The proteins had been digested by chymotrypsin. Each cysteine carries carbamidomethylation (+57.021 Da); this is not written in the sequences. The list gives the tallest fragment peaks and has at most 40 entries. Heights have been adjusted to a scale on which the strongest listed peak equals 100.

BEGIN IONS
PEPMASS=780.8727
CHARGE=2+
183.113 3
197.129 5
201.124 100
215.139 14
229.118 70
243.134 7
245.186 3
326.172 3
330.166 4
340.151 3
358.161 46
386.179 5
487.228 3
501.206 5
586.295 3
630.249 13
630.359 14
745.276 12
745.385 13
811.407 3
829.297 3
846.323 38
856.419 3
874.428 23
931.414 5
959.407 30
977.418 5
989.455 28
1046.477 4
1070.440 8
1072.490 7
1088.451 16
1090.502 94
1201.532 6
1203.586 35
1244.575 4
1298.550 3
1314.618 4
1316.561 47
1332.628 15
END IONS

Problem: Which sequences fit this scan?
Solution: DLEITDEDRNDIL (prob. 0.99)

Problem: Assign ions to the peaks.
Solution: 245.186 -> y2 | 630.359 -> y5 | 745.385 -> y6 | 874.428 -> y7 | 989.455 -> y8 | 1090.502 -> y9 | 1203.586 -> y10 | 1332.628 -> y11 | 229.118 -> b2 | 358.161 -> b3 | 1201.532 -> b10 | 1316.561 -> b11 | 856.419 -> y7-H2O | 1072.490 -> y9-H2O | 1314.618 -> y11-H2O | 340.151 -> b3-H2O | 1298.550 -> b11-H2O | 201.124 -> a2 | 330.166 -> a3 | 197.129 -> IT-H2O internal | 215.139 -> IT internal | 243.134 -> LE internal | 386.179 -> DRN internal | 501.206 -> DRND internal

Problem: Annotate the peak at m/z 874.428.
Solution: m/z 874.428 represents y7, namely the last 7 residues (EDRNDIL), charge 1+.

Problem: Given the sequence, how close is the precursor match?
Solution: From the calculated m/z, 780.8730, an error of -0.4 ppm follows.

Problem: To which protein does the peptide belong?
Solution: D-aspartate oxidase 2 (ddo-2, Q19564), residues 244 to 256.

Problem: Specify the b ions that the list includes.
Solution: b2, b3, b10 and b11.